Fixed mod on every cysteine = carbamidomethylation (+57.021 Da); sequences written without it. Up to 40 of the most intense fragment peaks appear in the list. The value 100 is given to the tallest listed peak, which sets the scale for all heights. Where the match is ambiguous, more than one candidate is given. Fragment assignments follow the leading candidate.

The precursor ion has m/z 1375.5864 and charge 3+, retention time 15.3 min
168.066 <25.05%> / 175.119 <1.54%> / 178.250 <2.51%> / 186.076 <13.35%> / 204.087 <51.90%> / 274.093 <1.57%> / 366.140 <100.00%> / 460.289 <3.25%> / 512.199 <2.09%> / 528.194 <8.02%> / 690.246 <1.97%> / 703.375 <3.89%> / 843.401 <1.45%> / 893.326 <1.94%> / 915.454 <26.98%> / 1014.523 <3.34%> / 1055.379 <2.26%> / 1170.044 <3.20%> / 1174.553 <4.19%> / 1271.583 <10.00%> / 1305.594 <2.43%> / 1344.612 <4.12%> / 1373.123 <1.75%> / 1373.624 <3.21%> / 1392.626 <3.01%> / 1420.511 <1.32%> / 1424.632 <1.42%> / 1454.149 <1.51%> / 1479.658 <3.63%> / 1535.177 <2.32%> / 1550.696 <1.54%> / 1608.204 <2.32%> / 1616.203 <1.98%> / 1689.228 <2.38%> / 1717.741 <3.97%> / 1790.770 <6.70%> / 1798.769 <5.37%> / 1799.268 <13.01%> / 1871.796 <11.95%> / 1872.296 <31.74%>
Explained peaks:
175.119: y1 +R
460.289: y4 +TAI
703.375: y6 +QD
915.454: y8 +PD
1014.523: y9 +V
1174.553: y10 +C
1305.594: y11 +M
1392.626: y12 +S
1479.658: y13 +S
1550.696: y14 +A
1424.632: b13
843.401: b8-17
168.066: HexNAc-2H2O
186.076: HexNAc-H2O
204.087: HexNAc
366.140: HexHexNAc
528.194: Hex2HexNAc
1170.044: Y0^2
1271.583: Y1^2
1373.123: Y2^2
1454.149: Y3^2
1535.177: Y4^2
1616.203: Y5^2
1373.624: Y2^2 isotope
Top hit: GLTFQQNASSMCVPDQDTAIR plus an N-glycan near 1785 Da; its composition is open, taking the precursor as the M+1 isotope peak (fairly confident)
Observed mass: 4123.737 Da

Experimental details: The origin of the sample is Homo sapiens. Recorded for this sample: material: blood plasma IgG; clinical group: healthy control. The enzyme used for digestion was trypsin. Recorded with HCD fragmentation (instrument: Orbitrap Fusion Lumos).